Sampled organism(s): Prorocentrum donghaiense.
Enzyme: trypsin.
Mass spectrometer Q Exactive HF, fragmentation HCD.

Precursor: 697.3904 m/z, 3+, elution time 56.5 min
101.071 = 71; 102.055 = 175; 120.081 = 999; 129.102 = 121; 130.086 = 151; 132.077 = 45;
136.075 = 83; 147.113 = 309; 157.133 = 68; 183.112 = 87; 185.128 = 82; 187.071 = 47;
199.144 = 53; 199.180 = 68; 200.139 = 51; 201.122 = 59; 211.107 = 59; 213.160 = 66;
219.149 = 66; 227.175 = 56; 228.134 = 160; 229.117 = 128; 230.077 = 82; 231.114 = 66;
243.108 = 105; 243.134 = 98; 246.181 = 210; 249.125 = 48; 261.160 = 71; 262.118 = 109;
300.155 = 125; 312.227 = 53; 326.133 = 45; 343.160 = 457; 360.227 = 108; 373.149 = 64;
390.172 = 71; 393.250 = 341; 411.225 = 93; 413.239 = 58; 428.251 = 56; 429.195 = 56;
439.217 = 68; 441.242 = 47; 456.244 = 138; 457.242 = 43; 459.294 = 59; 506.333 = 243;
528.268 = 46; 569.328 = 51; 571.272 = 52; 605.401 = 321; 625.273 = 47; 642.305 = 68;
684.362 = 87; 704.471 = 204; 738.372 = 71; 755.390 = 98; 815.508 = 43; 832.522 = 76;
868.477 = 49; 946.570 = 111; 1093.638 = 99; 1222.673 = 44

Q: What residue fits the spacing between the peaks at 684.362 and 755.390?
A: The gap amounts to 71.028; the matching residue is alanine (A) at residue mass 71.037.

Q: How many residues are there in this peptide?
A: 18 residues long.

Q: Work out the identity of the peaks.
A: {"y1+": 147.113, "y2+": 246.181, "y3+": 393.250, "y4+": 506.333, "y5+": 605.401, "y6+": 704.471, "y7+": 832.522, "y8+": 946.570, "y9+": 1093.638, "y10+": 1222.673, "b2+": 228.134, "b3+": 343.160, "b4+": 456.244, "b5+": 569.328, "b6+": 684.362, "b7+": 755.390, "b8+": 868.477, "y1-H2O+": 129.102, "y1-NH3+": 130.086, "y7-NH3+": 815.508, "b2-NH3+": 211.107, "b3-NH3+": 326.133, "b4-NH3+": 439.217, "b7-NH3+": 738.372, "a2+": 200.139, "a4+": 428.251, "int. AL-CO": 157.133, "int. AL": 185.128, "int. DA": 187.071, "int. VV": 199.144, "int. LL-CO": 199.180, "int. DL-CO": 201.122, "int. VI": 213.160, "int. LL": 227.175, "int. DL": 229.117, "int. ND": 230.077, "int. NQ": 243.108, "int. LE": 243.134, "int. IF": 261.160, "int. FN": 262.118, "int. LDA": 300.155, "int. VVI": 312.227, "int. VIF": 360.227, "int. LLDA": 413.239, "int. DALE": 429.195, "int. NQVV": 441.242, "int. VVIF": 459.294, "imm. Q": 101.071, "imm. E": 102.055, "imm. F": 120.081}

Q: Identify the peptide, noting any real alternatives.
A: LNDLLDALEFNQVVIFVK
Estimated confidence: near certain, 99%
Competing matches: none

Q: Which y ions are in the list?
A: y1, y2, y3, y4, y5, y6, y7, y8, y9 and y10.

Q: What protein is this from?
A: RNA helicase (PCOR1329_LOCUS55452, A0ABN9V7N2, Prorocentrum cordatum), residues 272 to 289; number of other genes with the same peptide: 1.

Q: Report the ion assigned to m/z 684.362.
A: mz=684.362; ion=b6+; description=the first 6 residues (LNDLLD), charge 1+

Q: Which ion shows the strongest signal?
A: The signal at m/z 120.081 corresponds to imm. F, namely the immonium ion of phenylalanine.